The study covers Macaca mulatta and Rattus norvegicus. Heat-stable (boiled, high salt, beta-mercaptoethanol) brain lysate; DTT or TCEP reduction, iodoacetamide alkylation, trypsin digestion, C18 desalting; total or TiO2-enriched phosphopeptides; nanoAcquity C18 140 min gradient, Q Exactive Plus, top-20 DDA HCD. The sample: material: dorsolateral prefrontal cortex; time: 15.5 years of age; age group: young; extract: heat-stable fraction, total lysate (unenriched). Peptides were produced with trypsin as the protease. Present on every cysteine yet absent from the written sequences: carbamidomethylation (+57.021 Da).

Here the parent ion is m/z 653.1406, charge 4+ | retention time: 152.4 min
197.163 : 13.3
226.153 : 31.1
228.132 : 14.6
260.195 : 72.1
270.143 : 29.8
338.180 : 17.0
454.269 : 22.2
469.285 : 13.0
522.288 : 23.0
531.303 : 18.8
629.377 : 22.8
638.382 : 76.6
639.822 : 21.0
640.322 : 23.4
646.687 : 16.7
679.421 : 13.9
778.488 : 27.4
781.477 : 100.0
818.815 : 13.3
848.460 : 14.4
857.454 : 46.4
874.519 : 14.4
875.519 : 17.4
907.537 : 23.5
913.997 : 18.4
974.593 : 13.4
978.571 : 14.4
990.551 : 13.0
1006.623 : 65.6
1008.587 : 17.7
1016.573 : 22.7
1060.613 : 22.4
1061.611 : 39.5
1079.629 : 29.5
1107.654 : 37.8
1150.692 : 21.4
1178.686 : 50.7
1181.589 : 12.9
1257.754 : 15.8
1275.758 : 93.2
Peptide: GVAGALRPLVQ(+0.98)ATVPATPKPPVLDLK
Match probability: 0.60
Other possibilities: GVAGALR(+0.98)PLVQATVPATPKPPVLDLK (prob. 0.10); GVAGALRPLVQATVPATPKPPVLDLK as its M+1 isotope (prob. 0.10); something else (prob. 0.20)
Measured neutral mass: 2608.533 Da
Fragment annotation, assuming the first:
mz,ion
781.477,y7
1275.758,y12
638.382,y12++
260.195,y2
1006.623,y9
1061.611,b22++
226.153,internal PK
270.143,internal PAT
522.288,internal PPVLD
629.377,y12-H2O++
338.180,b5-H2O
1257.754,y12-H2O
228.132,b3